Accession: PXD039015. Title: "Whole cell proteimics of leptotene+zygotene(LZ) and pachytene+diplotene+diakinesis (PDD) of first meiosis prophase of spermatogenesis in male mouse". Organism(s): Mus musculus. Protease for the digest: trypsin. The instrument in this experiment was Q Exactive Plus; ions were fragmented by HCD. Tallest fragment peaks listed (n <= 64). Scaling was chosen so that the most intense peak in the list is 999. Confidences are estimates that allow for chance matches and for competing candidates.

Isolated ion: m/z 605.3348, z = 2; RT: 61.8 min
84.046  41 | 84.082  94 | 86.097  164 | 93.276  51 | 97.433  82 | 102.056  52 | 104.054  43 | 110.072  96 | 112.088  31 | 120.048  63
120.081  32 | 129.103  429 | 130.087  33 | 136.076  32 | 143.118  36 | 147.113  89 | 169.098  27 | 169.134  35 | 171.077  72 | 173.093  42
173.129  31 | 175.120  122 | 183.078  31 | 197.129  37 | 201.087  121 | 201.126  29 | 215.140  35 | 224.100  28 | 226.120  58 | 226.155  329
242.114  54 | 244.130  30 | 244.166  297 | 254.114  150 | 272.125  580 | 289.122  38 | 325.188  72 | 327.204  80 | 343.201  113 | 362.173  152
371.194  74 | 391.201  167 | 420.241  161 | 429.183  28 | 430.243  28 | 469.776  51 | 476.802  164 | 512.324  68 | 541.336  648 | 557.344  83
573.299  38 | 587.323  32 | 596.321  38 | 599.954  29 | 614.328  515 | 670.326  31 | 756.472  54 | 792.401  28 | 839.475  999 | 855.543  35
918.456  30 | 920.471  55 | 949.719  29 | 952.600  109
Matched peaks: 175.120: y1 +R, 430.243: y4 +APS, 614.328: y6 +PS, 839.475: y8 +PK, 420.241: y8^2+, 469.776: y9^2+ +V, 201.087: b2 +EA, 272.125: b3 +A, 371.194: b4 +V, 183.078: b2-H2O, 254.114: b3-H2O, 102.056: a1, 173.093: a2, 244.130: a3, 343.201: a4, 169.098: AP internal, 169.134: VP-CO internal, 197.129: VP internal, 226.155: PK internal, 84.046: imm E-H2O, 84.082: imm K-NH3, 112.088: imm R-NH3
Ranking:
  EAAVPKPSAPSR	0.99
Modified residues: none
Precursor error: +3.1 ppm
Intensity explained: 49%
Bonds covered: 6 of 11
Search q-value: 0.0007
Taxon: Mus musculus
Observed mass: 1208.655 Da
Order not shown by the fragments: E1-A2, P5-K6, P7-S8, A9-S11